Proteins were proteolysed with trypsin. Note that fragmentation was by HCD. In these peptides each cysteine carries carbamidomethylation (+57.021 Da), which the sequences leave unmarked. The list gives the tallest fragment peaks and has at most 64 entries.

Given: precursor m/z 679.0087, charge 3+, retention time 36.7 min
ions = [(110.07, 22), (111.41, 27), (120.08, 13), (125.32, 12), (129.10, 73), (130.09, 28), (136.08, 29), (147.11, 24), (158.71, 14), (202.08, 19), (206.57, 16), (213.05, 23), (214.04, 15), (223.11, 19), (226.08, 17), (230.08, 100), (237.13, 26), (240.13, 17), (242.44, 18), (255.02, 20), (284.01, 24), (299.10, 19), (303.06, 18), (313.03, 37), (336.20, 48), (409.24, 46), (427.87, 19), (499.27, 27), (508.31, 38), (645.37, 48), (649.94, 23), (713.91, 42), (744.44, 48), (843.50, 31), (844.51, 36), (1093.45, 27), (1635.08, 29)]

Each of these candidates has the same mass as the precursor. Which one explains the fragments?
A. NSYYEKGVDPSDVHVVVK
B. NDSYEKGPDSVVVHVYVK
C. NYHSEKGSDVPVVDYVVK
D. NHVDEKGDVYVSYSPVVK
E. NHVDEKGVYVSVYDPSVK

Option B: NDSYEKGPDSVVVHVYVK. The number of matched b and y ions is 2 for A, 9 for B, 2 for C, 1 for D and 1 for E.

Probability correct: 99%
Fragment matches: 147.11 = y1 +K, 409.24 = y3 +YV, 508.31 = y4 +V, 645.37 = y5 +H, 744.44 = y6 +V, 843.50 = y7 +V, 713.91 = y13^2+, 230.08 = b2 +ND, 1093.45 = b10, 129.10 = y1-18, 130.09 = y1-17, 213.05 = b2-17, 299.10 = b3-18, 202.08 = a2, 237.13 = VH internal, 336.20 = VVH internal, 499.27 = VHVY internal, 110.07 = H immonium, 136.08 = Y immonium